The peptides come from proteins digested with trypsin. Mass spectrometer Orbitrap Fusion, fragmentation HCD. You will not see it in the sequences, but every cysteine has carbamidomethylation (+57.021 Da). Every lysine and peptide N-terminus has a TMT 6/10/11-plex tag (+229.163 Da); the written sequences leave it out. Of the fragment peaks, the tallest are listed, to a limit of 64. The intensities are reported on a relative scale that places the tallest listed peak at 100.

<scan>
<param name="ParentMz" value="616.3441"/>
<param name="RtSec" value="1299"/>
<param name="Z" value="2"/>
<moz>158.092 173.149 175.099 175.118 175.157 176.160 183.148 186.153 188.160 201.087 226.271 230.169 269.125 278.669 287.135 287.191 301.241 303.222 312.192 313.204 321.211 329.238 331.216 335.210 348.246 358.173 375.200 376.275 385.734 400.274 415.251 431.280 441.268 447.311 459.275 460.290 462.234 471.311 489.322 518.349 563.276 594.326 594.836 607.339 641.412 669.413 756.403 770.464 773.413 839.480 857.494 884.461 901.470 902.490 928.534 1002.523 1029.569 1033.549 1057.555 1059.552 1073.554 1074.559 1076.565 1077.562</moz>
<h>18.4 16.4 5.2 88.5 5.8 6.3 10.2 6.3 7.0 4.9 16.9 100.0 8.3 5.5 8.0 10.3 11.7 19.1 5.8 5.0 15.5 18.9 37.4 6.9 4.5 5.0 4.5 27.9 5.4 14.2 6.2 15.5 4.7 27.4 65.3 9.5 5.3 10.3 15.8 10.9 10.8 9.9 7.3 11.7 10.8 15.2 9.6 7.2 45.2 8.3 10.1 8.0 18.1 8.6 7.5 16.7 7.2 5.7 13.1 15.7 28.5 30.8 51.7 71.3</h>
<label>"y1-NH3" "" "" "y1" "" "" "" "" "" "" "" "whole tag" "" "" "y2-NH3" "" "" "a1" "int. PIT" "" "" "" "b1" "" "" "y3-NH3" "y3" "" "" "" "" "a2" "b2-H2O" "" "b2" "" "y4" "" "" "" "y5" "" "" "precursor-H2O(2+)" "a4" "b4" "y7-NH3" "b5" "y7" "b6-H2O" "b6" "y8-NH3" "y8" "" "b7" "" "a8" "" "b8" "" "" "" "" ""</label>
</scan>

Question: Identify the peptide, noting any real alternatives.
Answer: TQPITSAER
Conf.: 0.99